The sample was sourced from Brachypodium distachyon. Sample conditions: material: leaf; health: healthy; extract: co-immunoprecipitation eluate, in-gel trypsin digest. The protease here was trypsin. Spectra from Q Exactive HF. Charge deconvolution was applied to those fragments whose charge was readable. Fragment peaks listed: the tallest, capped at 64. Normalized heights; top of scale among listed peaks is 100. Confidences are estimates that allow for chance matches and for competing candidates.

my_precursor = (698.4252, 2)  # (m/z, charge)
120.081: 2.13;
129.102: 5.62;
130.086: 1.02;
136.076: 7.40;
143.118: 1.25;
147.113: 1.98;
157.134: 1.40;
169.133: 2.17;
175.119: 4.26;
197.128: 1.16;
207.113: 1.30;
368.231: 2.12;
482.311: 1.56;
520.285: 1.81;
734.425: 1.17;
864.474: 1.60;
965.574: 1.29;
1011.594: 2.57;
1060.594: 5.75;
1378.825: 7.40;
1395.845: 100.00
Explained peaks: 175.119 [y_1 +R], 1011.594 [b_10], 368.231 [y_3-NH3], 1395.845 [p]
Candidates:
#1 RATLSVGNVLPLR - 60%